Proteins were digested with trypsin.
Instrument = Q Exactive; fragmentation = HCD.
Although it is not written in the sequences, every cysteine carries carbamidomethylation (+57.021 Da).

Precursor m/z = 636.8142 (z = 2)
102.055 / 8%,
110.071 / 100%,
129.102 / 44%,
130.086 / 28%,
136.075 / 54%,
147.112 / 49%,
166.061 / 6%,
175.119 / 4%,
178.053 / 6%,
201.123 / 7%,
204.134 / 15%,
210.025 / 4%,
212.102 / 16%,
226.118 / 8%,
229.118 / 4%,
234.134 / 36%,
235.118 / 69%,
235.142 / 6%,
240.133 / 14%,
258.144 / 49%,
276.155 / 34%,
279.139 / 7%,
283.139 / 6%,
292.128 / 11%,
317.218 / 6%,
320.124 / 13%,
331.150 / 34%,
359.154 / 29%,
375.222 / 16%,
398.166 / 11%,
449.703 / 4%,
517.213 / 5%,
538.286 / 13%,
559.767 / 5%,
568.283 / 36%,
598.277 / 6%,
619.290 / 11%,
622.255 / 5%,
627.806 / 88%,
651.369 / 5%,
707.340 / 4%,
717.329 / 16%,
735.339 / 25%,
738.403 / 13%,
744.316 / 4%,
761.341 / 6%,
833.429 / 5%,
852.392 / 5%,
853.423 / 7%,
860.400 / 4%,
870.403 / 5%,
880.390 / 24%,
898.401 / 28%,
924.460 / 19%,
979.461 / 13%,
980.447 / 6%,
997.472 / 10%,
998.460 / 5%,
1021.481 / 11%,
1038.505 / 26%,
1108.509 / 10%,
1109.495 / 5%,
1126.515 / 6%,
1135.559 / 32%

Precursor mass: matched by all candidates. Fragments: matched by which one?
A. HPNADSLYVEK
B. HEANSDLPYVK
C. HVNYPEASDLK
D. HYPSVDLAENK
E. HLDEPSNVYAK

Which one? A, HPNADSLYVEK.

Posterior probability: 0.99
Ion assignments:
110.071	H immonium
627.806	precursor-H2O++
235.118	b_2
136.075	Y immonium
147.112	y_1
258.144	y_2-H2O
129.102	y_1-H2O
568.283	y_10++
276.155	y_2
331.150	b_3-H2O
1135.559	y_10
130.086	y_1-NH3
898.401	b_8
1038.505	y_9
735.339	b_7
880.390	b_8-H2O
924.460	y_8
717.329	b_7-H2O
375.222	y_3
212.102	int PN
738.403	y_6
979.461	b_9-H2O
538.286	y_4
1021.481	y_9-NH3
398.166	int PNAD
997.472	b_9
1108.509	b_10-H2O
102.055	E immonium
853.423	y_7
201.123	int SL
598.277	int PNADSL
1126.515	b_10
283.139	int PNA
980.447	b_9-NH3
870.403	a_8
651.369	y_5
1109.495	b_10-NH3
622.255	b_6
559.767	y_10-NH3++
517.213	b_5-H2O
449.703	b_8++
229.118	int VE
707.340	a_7